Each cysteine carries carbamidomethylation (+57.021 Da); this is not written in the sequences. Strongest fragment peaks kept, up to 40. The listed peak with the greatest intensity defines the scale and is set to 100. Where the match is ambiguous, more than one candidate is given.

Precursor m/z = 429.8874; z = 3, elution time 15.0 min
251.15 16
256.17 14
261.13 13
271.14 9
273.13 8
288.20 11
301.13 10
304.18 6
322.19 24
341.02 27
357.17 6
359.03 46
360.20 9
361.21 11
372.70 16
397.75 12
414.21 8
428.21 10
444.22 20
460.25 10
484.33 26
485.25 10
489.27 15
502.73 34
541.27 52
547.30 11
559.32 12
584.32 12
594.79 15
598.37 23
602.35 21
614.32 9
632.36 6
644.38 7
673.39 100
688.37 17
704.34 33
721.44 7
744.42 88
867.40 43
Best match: VAIHYYPPRGD, 0.99
Elemental formula: C60H86N16O16 | Error: -0.3 ppm | Backbone bonds with an ion: 6 of 10 | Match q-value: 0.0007 | Species: Myxococcus xanthus | Precursor neutral mass: 1286.640 Da
What each peak is: [(444.22, "y4"), (541.27, "y5"), (271.14, "y5++"), (704.34, "y6"), (867.40, "y7"), (502.73, "y8++"), (594.79, "y10++"), (584.32, "b5"), (322.19, "AIH internal"), (414.21, "IHY internal"), (485.25, "AIHY internal")]

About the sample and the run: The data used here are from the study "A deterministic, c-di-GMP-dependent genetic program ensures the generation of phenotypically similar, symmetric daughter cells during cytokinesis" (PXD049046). In terms of species, the sample is from Myxococcus xanthus. Cleaved with trypsin. Setup: Orbitrap Exploris 480, HCD.